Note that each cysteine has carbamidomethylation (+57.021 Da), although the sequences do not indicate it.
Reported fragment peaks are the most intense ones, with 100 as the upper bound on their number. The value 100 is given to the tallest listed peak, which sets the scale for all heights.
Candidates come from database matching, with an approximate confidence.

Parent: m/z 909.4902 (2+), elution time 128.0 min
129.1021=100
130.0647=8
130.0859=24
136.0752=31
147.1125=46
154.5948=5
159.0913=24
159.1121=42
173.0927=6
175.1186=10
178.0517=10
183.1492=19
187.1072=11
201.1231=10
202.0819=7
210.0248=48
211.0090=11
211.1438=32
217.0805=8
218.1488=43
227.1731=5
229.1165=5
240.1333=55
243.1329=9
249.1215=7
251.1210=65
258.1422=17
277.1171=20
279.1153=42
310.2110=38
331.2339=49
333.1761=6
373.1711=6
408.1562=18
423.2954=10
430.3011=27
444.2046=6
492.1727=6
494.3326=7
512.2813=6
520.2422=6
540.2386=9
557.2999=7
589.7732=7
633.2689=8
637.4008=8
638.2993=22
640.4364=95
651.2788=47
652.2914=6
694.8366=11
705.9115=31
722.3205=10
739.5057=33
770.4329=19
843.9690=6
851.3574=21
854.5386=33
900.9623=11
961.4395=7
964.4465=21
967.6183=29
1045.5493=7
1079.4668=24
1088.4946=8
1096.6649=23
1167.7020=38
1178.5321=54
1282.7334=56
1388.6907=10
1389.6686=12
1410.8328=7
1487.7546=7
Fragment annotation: 129.1021 y1-H2O; 640.4364 y6; 251.1210 a2; 1282.7334 y12; 240.1333 int. EK-H2O; 1178.5321 b10; 331.2339 y3; 651.2788 b5; 147.1125 y1; 218.1488 y2; 279.1153 b2; 1167.7020 y11; 310.2110 int. VPL; 854.5386 y8; 739.5057 y7; 211.1438 int. PL; 705.9115 y13^2+; 967.6183 y9; 430.3011 y4; 1079.4668 b9; 130.0859 y1-NH3; 1096.6649 y10; 638.2993 b11^2+; 851.3574 b7; 964.4465 b8; 277.1171 int. FE; 770.4329 y14^2+; 183.1492 int. PL-CO; 408.1562 b3; 258.1422 int. EK; 694.8366 b12^2+; 900.9623 prec-NH3^2+; 1388.6907 b12; 722.3205 b6; 423.2954 int. PLVL; 201.1231 y2-NH3; 540.2386 b9^2+; 243.1329 int. EI; 633.2689 b5-H2O; 1410.8328 y13; 589.7732 b10^2+; 494.3326 int. PLVLA; 1487.7546 b13; 249.1215 int. FE-CO; 373.1711 int. EKD; 843.9690 y15^2+; 520.2422 int. FEKD; 229.1165 int. ID
Suggested sequence: MFEKDAEIDVPLVLAK - high
Elemental formula: C83H136N18O25S
Theoretical neutral mass: 1816.9645 Da
Error: +0.8 ppm
Matched intensity: 81%
Backbone bonds with an ion: 15 of 15
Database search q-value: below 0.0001
Species: Drosophila melanogaster
Residues whose order the peaks leave open: none

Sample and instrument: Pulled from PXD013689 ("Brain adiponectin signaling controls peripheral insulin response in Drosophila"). Sample: Drosophila melanogaster. Sample details: material: whole larvae lysate; extract: anti-Myc immunoprecipitation. Proteins were proteolysed with trypsin. Note that the instrument was Q Exactive.